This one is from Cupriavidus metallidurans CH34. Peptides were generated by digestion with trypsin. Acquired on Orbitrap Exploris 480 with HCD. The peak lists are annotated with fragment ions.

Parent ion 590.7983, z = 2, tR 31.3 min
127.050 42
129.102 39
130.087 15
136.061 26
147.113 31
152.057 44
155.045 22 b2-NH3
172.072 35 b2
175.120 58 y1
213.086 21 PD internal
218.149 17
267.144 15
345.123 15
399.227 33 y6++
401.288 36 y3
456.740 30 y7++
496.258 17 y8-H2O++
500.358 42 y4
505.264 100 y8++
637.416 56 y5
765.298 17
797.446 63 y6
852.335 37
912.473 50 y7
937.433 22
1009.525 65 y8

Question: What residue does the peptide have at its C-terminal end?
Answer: R (arginine).

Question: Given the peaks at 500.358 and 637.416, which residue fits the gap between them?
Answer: The gap is 137.058, which matches histidine (H), residue mass 137.059.

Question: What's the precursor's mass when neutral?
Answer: 1179.582 Da, calculated as (m/z − 1.00728) × 2.

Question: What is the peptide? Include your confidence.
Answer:
- GNPDC(+57.02)HVILR - 99%

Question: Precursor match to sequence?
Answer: The mass error is +0.1 ppm, as the calculated m/z is 590.7982.

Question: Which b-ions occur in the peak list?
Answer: b2.

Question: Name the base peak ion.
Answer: m/z 505.264 is due to y8++, that is, the last 8 residues (PDCHVILR), charge 2+.